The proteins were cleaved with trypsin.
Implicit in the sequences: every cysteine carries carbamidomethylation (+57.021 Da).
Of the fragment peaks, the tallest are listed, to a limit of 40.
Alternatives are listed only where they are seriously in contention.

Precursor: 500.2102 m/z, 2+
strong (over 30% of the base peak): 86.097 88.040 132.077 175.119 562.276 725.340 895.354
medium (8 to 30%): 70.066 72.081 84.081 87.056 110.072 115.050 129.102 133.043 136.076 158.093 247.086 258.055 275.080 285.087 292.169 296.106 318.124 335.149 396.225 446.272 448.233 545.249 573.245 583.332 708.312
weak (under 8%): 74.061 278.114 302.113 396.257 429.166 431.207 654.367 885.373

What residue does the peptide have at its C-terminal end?
R, that is, arginine.

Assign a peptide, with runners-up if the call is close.
NCYCLNR [almost certain, 98%]

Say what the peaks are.
175.119 -> y1, 562.276 -> y4, 725.340 -> y5, 885.373 -> y6, 275.080 -> b2, 158.093 -> y1-NH3, 545.249 -> y4-NH3, 708.312 -> y5-NH3, 258.055 -> b2-NH3, 87.056 -> a1, 247.086 -> a2, 86.097 -> immonium L/I, 133.043 -> immonium C(cam), 136.076 -> immonium Y

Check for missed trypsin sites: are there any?
No missed sites.

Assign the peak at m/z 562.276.
The m/z 562.276 peak is y4, meaning the last 4 residues (CLNR), charge 1+.

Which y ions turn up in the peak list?
y1, y4, y5 and y6.

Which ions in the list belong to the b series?
b2.